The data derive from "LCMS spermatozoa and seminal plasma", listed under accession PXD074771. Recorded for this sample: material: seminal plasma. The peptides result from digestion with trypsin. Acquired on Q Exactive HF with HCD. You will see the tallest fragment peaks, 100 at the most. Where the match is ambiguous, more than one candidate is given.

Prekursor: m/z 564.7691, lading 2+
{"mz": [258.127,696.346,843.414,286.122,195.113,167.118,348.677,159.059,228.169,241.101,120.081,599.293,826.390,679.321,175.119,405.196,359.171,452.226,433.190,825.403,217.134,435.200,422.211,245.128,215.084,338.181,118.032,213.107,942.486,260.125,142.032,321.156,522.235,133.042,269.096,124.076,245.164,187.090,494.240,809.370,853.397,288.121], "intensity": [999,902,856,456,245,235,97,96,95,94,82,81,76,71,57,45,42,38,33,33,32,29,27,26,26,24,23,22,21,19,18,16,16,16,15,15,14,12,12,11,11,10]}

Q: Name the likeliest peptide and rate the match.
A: {"(+26.02)-C(+57.02)VFPFNYR": 0.90}

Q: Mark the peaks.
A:
258.127: a2
696.346: y5
843.414: y6
286.122: b2
348.677: y5++
159.059: a1
120.081: Imm-F
599.293: y4
826.390: y6-NH3
679.321: y5-NH3
175.119: y1
405.196: a3
359.171: internal-PFN
452.226: y3
433.190: b3
217.134: internal-FP-CO
435.200: y3-NH3
422.211: y6++
245.128: internal-FP
338.181: y2
942.486: y7
321.156: y2-NH3
522.235: internal-PFNY
133.042: Imm-C(cam)

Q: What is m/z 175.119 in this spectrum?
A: m/z 175.119, ion y1, the last residue (R), charge 1+.